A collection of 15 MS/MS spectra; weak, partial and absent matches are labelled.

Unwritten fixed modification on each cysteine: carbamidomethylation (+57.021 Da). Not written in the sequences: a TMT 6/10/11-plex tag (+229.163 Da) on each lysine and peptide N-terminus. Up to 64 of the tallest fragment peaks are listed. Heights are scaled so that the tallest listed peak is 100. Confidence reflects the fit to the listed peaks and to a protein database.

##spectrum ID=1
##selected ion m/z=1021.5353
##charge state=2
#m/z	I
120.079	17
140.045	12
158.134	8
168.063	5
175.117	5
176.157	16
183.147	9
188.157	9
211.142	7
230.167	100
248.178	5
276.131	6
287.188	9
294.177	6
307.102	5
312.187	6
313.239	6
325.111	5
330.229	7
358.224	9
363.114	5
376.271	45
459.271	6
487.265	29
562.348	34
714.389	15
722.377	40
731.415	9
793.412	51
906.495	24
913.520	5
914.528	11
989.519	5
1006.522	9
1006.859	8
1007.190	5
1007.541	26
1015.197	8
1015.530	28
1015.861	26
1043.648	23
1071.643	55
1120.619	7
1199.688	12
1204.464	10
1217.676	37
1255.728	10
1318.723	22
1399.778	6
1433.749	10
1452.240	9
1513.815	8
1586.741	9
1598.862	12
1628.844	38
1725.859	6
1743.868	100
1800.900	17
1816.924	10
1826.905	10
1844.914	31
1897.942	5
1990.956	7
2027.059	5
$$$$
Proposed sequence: no reliable match

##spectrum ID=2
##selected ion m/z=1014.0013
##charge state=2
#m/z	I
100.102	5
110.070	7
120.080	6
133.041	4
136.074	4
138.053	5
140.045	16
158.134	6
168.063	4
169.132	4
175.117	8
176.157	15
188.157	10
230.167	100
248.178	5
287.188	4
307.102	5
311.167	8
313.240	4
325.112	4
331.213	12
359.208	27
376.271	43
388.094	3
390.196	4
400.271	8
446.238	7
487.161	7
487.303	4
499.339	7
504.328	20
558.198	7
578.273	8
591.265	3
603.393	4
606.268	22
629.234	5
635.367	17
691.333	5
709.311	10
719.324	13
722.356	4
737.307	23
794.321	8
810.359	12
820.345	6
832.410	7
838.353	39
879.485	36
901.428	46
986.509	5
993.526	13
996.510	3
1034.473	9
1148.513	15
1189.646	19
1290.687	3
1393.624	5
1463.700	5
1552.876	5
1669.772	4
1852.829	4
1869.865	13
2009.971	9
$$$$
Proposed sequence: ESCMTPVNPFMQK (very high, 99%)
Error: -10.4 ppm | Bond coverage: 10 of 12 | Stretches of unproven order: P6-V7, P9-F10
Explained peaks: 376.27 = y(1), 504.33 = y(2), 635.37 = y(3), 879.49 = y(5), 993.53 = y(6), 1189.65 = y(8), 1290.69 = y(9), 359.21 = b(1), 446.24 = b(2), 606.27 = b(3), 737.31 = b(4), 838.35 = b(5), 1034.47 = b(7), 1148.51 = b(8), 487.30 = y(2)-NH3, 820.35 = b(5)-H2O, 331.21 = a(1), 578.27 = a(3), 709.31 = a(4), 810.36 = a(5), 311.17 = internal-PVN, 120.08 = immonium F, 133.04 = immonium C(cam), 230.17 = tag ion

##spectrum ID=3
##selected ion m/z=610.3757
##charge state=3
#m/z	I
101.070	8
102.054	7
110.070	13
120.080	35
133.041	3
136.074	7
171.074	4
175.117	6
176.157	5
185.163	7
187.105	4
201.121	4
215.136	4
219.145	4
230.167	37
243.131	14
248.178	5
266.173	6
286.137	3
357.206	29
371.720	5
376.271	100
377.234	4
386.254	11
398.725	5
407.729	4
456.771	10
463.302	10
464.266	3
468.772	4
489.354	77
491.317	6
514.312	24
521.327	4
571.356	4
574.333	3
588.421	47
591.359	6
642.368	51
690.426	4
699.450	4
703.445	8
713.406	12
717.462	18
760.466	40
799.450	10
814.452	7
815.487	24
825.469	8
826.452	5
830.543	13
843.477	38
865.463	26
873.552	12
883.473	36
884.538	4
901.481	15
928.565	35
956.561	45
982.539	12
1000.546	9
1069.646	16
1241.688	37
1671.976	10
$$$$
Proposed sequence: REINTLIGDVIK (very high, 98%)
Error: -7.4 ppm | Bond coverage: 8 of 11 | Stretches of unproven order: R1-N4
Explained peaks: 376.27 = y(1), 489.35 = y(2), 588.42 = y(3), 703.45 = y(4), 760.47 = y(5), 873.55 = y(6), 371.72 = b(4)++, 843.48 = b(5), 956.56 = b(6), 1069.65 = b(7), 1241.69 = b(9), 825.47 = b(5)-H2O, 826.45 = b(5)-NH3, 815.49 = a(5), 928.57 = a(6), 215.14 = internal-TL, 243.13 = internal-EI, 286.14 = internal-IGD, 102.05 = immonium E, 230.17 = tag ion

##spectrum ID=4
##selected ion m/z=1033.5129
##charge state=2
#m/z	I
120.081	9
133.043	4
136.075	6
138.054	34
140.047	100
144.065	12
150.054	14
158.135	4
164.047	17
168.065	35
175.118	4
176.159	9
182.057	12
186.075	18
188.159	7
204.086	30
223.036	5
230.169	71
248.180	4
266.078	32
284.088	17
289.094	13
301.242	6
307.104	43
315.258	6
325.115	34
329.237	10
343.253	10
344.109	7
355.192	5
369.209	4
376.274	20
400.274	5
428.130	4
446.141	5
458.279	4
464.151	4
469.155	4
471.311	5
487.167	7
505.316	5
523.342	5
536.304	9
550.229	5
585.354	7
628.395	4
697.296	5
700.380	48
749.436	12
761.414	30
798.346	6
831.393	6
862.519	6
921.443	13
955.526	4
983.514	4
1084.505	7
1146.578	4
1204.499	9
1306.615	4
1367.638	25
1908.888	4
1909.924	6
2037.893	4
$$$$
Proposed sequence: VEEEDEEDLPEFK (moderate, 80%); another sequence or form (very low, 20%)
Explained peaks: 376.27 = y(1), 523.34 = y(2), 749.44 = y(4), 862.52 = y(5), 329.24 = b(1), 458.28 = b(2), 831.39 = b(5), 1204.50 = b(8), 301.24 = a(1), 120.08 = immonium F, 230.17 = tag ion

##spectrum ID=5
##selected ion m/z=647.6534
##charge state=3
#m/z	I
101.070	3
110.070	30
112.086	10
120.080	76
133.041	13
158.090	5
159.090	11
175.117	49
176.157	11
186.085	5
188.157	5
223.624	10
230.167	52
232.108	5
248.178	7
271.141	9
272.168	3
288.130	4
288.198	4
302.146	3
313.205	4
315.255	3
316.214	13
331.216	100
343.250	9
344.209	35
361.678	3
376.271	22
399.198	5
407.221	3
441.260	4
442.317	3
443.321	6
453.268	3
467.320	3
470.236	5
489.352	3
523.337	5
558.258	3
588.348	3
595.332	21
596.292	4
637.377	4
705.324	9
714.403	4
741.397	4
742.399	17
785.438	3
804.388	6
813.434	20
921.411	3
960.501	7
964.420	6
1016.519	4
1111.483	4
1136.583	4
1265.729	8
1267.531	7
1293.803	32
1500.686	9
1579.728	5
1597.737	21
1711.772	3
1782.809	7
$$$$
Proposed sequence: NPPGFAFCVFEDRR (very high, 99%)
Error: -9.4 ppm | Bond coverage: 10 of 13 | Stretches of unproven order: P3-G4, C8-V9, F10-E11
Explained peaks: 175.12 = y(1), 331.22 = y(2), 223.62 = y(3)++, 361.68 = y(5)++, 1500.69 = y(12), 1597.74 = y(13), 344.21 = b(1), 441.26 = b(2), 595.33 = b(4), 742.40 = b(5), 813.43 = b(6), 960.50 = b(7), 158.09 = y(1)-NH3, 313.21 = y(2)-H2O, 558.26 = y(4)-NH3, 705.32 = y(5)-NH3, 804.39 = y(6)-NH3, 964.42 = y(7)-NH3, 1111.48 = y(8)-NH3, 1579.73 = y(13)-H2O, 316.21 = a(1), 714.40 = a(5), 785.44 = a(6), 302.15 = internal-PGF, 399.20 = internal-PPGF, 470.24 = internal-PPGFA, 112.09 = immonium R-NH3, 120.08 = immonium F, 133.04 = immonium C(cam), 230.17 = tag ion

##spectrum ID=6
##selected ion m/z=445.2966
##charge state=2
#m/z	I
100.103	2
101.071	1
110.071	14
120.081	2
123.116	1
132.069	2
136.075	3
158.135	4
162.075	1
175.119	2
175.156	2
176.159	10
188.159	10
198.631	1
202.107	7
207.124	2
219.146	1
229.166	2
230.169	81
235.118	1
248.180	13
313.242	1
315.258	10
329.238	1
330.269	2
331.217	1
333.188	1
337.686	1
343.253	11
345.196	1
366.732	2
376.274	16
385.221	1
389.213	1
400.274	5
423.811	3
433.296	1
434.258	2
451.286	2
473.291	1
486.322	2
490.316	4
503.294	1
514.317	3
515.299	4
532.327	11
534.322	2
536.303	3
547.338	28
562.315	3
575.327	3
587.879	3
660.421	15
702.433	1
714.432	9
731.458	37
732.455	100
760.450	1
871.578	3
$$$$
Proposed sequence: no confident match

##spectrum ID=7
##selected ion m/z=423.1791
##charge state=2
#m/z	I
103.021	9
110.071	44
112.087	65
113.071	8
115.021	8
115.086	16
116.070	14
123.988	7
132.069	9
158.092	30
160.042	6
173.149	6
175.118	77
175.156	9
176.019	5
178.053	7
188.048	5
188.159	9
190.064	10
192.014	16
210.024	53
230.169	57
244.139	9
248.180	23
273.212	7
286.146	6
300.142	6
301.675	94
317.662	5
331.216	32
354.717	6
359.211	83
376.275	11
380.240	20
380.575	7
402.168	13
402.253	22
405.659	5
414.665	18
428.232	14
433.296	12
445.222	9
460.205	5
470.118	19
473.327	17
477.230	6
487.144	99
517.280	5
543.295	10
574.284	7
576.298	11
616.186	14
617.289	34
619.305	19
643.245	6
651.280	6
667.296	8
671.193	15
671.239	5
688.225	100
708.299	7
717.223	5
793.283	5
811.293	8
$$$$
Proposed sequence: no confident match

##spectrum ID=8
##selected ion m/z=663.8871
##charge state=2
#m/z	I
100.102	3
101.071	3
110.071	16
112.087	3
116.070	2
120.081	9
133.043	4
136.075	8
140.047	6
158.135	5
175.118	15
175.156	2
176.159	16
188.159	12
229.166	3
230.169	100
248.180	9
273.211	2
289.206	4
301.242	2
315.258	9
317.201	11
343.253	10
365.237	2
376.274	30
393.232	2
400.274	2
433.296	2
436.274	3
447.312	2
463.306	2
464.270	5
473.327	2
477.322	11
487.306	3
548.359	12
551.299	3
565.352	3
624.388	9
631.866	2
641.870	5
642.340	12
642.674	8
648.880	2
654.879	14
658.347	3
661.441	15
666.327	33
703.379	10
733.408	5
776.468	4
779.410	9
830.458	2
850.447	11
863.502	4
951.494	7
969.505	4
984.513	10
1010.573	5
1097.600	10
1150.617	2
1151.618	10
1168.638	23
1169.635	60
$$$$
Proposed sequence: SFSDIATK (high, 95%)
Error: -0.0 ppm | Bond coverage: 7 of 7 | Stretches of unproven order: none
Explained peaks: 376.27 = y(1), 477.32 = y(2), 548.36 = y(3), 661.44 = y(4), 776.47 = y(5), 863.50 = y(6), 1010.57 = y(7), 317.20 = b(1), 464.27 = b(2), 551.30 = b(3), 666.33 = b(4), 779.41 = b(5), 850.45 = b(6), 951.49 = b(7), 289.21 = a(1), 436.27 = a(2), 654.88 = precursor-H2O++, 120.08 = immonium F, 230.17 = tag ion

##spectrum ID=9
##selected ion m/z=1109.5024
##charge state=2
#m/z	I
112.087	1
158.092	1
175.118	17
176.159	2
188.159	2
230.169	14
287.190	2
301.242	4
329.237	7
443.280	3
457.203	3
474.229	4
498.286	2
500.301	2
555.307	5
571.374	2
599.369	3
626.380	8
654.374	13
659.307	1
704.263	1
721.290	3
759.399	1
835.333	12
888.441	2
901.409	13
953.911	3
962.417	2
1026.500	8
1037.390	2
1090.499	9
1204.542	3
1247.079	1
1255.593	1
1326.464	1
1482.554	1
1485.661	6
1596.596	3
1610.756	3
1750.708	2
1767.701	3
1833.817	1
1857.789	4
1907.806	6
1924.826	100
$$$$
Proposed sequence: not identified

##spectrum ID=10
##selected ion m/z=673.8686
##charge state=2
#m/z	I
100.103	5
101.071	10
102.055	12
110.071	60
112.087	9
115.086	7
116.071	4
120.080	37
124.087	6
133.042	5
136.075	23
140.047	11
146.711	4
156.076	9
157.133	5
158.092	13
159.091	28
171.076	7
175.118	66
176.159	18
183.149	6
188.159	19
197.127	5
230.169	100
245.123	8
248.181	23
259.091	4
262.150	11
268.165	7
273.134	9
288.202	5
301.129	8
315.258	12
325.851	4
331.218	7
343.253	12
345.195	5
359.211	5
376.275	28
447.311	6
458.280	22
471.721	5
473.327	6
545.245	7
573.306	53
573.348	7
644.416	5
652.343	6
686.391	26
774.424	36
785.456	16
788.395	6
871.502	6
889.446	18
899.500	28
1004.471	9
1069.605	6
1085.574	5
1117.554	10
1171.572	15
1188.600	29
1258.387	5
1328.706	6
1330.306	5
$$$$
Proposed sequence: LDDLVNWSR (very high, 99%)
Error: +2.5 ppm | Bond coverage: 8 of 8 | Stretches of unproven order: none
Explained peaks: 175.12 = y(1), 262.15 = y(2), 774.42 = y(6), 889.45 = y(7), 1004.47 = y(8), 343.25 = b(1), 458.28 = b(2), 573.31 = b(3), 686.39 = b(4), 785.46 = b(5), 899.50 = b(6), 1085.57 = b(7), 158.09 = y(1)-NH3, 245.12 = y(2)-NH3, 545.25 = y(4)-NH3, 315.26 = a(1), 871.50 = a(6), 112.09 = immonium R-NH3, 159.09 = immonium W, 230.17 = tag ion

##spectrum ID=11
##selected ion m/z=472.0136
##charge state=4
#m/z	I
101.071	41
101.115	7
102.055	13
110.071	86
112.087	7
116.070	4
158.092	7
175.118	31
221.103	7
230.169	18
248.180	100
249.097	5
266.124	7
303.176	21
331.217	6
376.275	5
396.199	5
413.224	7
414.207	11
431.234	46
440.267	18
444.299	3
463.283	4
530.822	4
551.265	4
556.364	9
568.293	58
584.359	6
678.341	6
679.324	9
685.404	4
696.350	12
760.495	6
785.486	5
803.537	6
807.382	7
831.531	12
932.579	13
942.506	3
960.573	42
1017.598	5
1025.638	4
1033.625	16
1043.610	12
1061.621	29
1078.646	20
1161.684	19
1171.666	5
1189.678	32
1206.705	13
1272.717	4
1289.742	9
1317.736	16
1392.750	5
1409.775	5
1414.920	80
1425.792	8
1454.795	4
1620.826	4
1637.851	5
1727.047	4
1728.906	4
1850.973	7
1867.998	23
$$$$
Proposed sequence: no peptide assigned

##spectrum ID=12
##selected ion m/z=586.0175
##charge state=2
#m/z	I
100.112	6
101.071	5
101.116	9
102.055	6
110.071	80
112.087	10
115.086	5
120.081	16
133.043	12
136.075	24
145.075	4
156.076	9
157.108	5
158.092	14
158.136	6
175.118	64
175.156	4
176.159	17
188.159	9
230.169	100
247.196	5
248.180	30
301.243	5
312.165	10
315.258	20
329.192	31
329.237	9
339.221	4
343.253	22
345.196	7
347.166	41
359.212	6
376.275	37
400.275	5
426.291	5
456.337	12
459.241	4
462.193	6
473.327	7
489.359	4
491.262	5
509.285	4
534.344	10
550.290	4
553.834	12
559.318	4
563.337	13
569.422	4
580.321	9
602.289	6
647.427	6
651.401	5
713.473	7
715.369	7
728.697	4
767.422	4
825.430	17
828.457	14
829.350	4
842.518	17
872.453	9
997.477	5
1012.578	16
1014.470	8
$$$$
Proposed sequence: unidentified

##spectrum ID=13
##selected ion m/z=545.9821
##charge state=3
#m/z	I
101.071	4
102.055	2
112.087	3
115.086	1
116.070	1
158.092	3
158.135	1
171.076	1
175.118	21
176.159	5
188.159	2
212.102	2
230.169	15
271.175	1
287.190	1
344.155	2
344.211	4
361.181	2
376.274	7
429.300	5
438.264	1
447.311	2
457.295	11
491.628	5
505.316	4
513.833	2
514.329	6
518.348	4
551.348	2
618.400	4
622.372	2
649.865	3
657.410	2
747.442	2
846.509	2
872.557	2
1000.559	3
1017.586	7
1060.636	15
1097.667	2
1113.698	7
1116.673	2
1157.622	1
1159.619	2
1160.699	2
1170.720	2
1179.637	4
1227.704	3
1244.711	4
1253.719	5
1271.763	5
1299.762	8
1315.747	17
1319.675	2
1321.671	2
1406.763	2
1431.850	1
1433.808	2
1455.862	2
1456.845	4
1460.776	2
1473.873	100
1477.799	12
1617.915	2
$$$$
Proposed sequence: no peptide assigned

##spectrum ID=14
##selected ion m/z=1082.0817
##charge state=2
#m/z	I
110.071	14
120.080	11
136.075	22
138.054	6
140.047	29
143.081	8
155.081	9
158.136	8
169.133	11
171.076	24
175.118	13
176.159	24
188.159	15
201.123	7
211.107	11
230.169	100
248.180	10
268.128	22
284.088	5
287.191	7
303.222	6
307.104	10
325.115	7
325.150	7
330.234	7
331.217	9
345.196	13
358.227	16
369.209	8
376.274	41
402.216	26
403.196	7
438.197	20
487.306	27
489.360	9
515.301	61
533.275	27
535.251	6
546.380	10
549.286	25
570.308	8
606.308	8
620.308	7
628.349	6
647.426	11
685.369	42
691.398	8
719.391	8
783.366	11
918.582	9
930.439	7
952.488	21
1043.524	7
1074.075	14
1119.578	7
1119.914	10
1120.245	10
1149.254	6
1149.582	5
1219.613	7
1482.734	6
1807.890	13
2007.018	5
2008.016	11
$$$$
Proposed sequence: TSDSYFLSDSALTGLK (very high, 99%)
Error: -1.1 ppm | Bond coverage: 11 of 15 | Stretches of unproven order: S2-D3, S8-D9, S10-L12
Explained peaks: 376.27 = y(1), 489.36 = y(2), 546.38 = y(3), 647.43 = y(4), 918.58 = y(7), 331.22 = b(1), 533.28 = b(3), 620.31 = b(4), 783.37 = b(5), 930.44 = b(6), 1043.52 = b(7), 303.22 = a(1), 120.08 = immonium F, 136.08 = immonium Y, 230.17 = tag ion

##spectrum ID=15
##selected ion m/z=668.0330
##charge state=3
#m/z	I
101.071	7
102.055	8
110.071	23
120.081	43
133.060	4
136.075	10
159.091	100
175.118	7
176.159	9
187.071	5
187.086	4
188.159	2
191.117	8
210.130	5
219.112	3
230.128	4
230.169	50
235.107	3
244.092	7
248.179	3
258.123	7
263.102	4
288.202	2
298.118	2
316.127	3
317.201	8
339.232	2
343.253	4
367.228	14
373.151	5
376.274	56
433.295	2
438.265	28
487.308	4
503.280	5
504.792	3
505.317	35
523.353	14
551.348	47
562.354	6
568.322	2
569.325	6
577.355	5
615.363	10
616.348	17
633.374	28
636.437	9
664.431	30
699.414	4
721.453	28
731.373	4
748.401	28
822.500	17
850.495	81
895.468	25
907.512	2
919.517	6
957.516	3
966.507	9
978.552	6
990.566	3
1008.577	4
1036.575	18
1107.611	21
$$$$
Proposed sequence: HALIGEWAFDQEK (very high, 99%)
Error: +2.3 ppm | Bond coverage: 12 of 12 | Stretches of unproven order: none
Explained peaks: 376.27 = y(1), 505.32 = y(2), 633.37 = y(3), 748.40 = y(4), 895.47 = y(5), 966.51 = y(6), 367.23 = b(1), 438.27 = b(2), 551.35 = b(3), 664.43 = b(4), 721.45 = b(5), 850.50 = b(6), 1036.58 = b(7), 1107.61 = b(8), 487.31 = y(2)-H2O, 615.36 = y(3)-H2O, 616.35 = y(3)-NH3, 731.37 = y(4)-NH3, 339.23 = a(1), 523.35 = a(3), 636.44 = a(4), 822.50 = a(6), 1008.58 = a(7), 187.07 = internal-GE, 191.12 = internal-AF-CO, 219.11 = internal-AF, 230.13 = internal-WA-CO, 235.11 = internal-FD-CO, 244.09 = internal-DQ, 258.12 = internal-WA, 263.10 = internal-FD, 298.12 = internal-EW-H2O, 316.13 = internal-EW, 373.15 = internal-GEW, 101.07 = immonium Q, 102.06 = immonium E, 110.07 = immonium H, 120.08 = immonium F, 159.09 = immonium W, 230.17 = tag ion

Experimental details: Sampled organism(s): Nematostella vectensis. The peptides result from digestion with trypsin. MS/MS acquired on Q Exactive.